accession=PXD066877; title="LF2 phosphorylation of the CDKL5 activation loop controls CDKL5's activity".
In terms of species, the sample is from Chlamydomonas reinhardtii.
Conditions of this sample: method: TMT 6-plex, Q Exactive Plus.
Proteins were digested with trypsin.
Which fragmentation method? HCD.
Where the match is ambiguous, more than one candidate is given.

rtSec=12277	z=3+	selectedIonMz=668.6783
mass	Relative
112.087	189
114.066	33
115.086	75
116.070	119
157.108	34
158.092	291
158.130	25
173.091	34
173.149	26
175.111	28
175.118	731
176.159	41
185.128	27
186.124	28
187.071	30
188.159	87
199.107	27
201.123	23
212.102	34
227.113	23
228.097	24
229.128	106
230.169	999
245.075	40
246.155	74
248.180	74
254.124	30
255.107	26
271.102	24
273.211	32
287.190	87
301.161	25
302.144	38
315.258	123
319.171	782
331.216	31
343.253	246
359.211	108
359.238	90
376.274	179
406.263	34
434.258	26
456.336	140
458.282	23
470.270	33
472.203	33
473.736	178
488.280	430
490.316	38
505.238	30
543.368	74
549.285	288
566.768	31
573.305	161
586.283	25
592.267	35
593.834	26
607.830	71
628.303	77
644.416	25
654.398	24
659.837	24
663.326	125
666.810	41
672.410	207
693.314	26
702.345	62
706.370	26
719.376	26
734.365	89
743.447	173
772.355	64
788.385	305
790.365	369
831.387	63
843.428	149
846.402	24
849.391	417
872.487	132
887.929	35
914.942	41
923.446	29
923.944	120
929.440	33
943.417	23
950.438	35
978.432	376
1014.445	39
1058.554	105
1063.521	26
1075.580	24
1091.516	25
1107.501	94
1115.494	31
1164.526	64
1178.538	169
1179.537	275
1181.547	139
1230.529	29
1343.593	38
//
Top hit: [+229.1629]-LISEAEADRPTSADGSR
Certainty: 99%
PTMs: a TMT 6/10/11-plex tag on the N-terminus
Precursor mass error: +0.4 ppm
Matched intensity: 50%
Bonds covered: 13 of 16
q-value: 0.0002
Observed mass: 2003.013 Da
Peak identities:
mz,ion
175.118,y_1
319.171,y_3
505.238,y_5
592.267,y_6
693.314,y_7
790.365,y_8
473.736,y_9(2+)
566.768,y_11(2+)
666.810,y_13(2+)
831.387,y_16(2+)
343.253,b_1
456.336,b_2
543.368,b_3
672.410,b_4
743.447,b_5
872.487,b_6
1058.554,b_8
607.830,b_9(2+)
843.428,b_14(2+)
157.108,y_1-H2O
158.092,y_1-NH3
301.161,y_3-H2O
302.144,y_3-NH3
772.355,y_8-H2O
929.440,y_9-NH3
1115.494,y_11-NH3
654.398,b_4-H2O
315.258,a_1
644.416,a_4
472.203,int. PTSAD
112.087,Imm-R-NH3
230.169,cleaved tag